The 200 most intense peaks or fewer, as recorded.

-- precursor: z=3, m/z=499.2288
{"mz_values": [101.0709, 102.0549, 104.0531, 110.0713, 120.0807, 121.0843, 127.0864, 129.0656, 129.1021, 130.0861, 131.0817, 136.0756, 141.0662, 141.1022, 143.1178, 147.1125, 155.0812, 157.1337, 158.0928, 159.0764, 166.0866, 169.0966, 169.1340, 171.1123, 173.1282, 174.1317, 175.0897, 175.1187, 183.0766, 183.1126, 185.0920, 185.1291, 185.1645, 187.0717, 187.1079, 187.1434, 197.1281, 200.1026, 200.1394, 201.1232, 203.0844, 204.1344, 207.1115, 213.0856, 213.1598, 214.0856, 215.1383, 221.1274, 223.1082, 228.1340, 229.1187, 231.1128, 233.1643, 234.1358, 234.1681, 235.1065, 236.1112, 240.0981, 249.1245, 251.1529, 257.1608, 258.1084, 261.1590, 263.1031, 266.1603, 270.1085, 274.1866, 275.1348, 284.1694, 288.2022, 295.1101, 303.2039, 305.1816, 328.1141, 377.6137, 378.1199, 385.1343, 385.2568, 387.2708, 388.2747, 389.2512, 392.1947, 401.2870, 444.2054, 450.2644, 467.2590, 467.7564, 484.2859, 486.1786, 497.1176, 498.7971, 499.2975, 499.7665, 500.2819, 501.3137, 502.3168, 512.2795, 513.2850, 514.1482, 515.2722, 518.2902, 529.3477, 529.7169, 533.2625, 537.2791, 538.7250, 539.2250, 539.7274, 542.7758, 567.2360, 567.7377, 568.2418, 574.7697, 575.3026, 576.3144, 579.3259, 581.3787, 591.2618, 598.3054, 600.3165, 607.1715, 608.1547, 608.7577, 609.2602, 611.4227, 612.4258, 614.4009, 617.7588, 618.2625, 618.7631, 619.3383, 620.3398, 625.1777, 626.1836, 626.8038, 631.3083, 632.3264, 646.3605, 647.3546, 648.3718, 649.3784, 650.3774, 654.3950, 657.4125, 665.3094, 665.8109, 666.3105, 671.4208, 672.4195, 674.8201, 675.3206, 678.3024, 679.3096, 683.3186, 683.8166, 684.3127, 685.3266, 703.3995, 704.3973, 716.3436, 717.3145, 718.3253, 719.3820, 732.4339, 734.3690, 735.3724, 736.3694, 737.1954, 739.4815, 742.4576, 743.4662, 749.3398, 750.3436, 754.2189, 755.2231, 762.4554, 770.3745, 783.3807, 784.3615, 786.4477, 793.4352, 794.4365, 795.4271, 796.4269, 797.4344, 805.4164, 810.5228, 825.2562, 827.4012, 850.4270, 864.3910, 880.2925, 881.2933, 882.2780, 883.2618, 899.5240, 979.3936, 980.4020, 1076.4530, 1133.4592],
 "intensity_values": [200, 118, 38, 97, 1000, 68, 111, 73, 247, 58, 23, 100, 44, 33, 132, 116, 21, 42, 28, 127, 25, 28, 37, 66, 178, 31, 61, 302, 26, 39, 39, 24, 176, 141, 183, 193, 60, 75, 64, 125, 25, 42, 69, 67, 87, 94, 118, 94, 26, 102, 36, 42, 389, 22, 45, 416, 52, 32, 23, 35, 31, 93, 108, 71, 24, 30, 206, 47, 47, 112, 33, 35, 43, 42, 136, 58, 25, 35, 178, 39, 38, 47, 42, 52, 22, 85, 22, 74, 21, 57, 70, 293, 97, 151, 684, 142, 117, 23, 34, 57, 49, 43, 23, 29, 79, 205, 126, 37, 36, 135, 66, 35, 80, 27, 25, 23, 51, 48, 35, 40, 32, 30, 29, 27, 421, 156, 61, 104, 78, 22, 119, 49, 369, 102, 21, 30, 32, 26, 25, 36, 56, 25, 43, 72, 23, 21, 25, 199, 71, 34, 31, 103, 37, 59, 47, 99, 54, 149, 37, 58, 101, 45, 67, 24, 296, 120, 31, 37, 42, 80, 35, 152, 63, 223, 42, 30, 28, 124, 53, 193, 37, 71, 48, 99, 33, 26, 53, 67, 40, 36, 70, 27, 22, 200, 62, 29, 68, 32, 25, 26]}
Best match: GANDDQEAGINIVR with an aluminium ion in place of three protons (+23.958 Da) (unlocalised)
Confidence: strong, 90%
Alternative assignments: none found
Assignments:
a(2) 101.0709
imm E 102.0549
b(2) 129.0656
y(1)-NH3 158.0928
y(1) 175.1187
internal EAG-H2O 240.0981
y(2)-NH3 257.1608
internal EAG 258.1084
y(2) 274.1866
y(3) 387.2708
y(3) iso1 388.2747
y(4)-NH3 484.2859
b(5) 497.1176
y(4) 501.3137
y(4) iso1 502.3168
b(6)-H2O 607.1715
b(6)-NH3 608.1547
y(5) 614.4009
b(6) 625.1777
b(6) iso1 626.1836
y(6)-NH3 654.3950
y(6) 671.4208
y(6) iso1 672.4195
y(12)(2+) 684.3127
b(7)-NH3 737.1954
y(7) 742.4576
y(7) iso1 743.4662
b(7) 754.2189
b(7) iso1 755.2231
b(8) 825.2562
b(9) 882.2780

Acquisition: Digested with trypsin. The spectra come from Orbitrap Exploris 480, and fragmentation was by HCD.